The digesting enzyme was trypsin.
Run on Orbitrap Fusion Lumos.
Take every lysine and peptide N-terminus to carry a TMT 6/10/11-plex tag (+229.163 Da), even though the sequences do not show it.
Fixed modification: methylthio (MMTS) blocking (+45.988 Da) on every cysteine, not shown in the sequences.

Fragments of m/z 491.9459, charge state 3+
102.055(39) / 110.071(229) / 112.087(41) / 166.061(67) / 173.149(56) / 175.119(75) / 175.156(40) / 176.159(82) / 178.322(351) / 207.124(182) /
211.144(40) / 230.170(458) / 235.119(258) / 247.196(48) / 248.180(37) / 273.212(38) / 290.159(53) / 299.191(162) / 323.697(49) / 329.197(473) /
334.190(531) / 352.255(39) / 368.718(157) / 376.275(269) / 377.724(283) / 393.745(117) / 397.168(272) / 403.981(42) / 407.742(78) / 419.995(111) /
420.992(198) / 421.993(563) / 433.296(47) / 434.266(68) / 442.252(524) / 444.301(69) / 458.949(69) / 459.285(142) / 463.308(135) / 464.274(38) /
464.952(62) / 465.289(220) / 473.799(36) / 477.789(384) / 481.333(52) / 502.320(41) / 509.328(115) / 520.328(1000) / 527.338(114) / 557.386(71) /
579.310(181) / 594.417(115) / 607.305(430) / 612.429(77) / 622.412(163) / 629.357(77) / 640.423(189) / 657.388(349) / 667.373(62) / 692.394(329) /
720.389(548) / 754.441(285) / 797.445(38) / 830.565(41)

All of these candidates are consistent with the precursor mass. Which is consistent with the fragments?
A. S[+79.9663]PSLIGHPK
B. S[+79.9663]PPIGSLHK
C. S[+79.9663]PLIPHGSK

Which one? C, S[+79.9663]PLIPHGSK.

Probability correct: 99%
Ions assigned: [(376.275, "y1"), (463.308, "y2"), (520.328, "y3"), (657.388, "y4"), (329.197, "y4^2"), (754.441, "y5"), (377.724, "y5^2"), (434.266, "y6^2"), (397.168, "b1"), (607.305, "b3"), (720.389, "b4"), (502.320, "y3-18"), (368.718, "y5-18^2"), (509.328, "b3-98"), (622.412, "b4-98"), (579.310, "a3"), (692.394, "a4"), (459.285, "p-98^3"), (207.124, "int PH-28"), (211.144, "int PL"), (235.119, "int PH"), (110.071, "immonium H"), (230.170, "whole tag")]